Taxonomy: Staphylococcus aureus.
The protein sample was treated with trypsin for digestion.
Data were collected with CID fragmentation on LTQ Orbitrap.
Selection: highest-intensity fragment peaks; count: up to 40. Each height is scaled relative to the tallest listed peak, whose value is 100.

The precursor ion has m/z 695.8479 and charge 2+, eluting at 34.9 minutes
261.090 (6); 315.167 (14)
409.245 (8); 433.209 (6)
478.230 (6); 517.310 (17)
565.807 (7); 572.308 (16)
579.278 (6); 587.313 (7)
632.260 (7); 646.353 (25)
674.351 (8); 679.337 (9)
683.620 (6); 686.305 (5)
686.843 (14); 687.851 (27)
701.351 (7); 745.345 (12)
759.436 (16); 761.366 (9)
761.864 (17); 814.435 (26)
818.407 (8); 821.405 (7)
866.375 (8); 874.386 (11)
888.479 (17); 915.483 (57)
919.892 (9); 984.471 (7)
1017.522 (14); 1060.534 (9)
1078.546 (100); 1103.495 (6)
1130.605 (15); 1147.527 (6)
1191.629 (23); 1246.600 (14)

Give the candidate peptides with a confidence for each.
MELEEIETQLR
Confidence: 99%

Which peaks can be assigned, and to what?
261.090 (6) b2; 315.167 (14) y5-NH3^2
409.245 (8) n/a; 433.209 (6) n/a
478.230 (6) n/a; 517.310 (17) y4
565.807 (7) y9^2; 572.308 (16) n/a
579.278 (6) n/a; 587.313 (7) n/a
632.260 (7) b5; 646.353 (25) y5
674.351 (8) n/a; 679.337 (9) n/a
683.620 (6) n/a; 686.305 (5) n/a
686.843 (14) precursor-H2O^2; 687.851 (27) n/a
701.351 (7) n/a; 745.345 (12) b6
759.436 (16) y6; 761.366 (9) n/a
761.864 (17) n/a; 814.435 (26) n/a
818.407 (8) n/a; 821.405 (7) n/a
866.375 (8) n/a; 874.386 (11) b7
888.479 (17) y7; 915.483 (57) n/a
919.892 (9) n/a; 984.471 (7) n/a
1017.522 (14) y8; 1060.534 (9) n/a
1078.546 (100) n/a; 1103.495 (6) b9
1130.605 (15) y9; 1147.527 (6) n/a
1191.629 (23) n/a; 1246.600 (14) n/a

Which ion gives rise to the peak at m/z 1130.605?
The ion y9 gives the peak at m/z 1130.605; it corresponds to the last 9 residues (LEEIETQLR), charge 1+.

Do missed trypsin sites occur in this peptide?
No.

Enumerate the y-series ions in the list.
y4, y5, y6, y7, y8 and y9.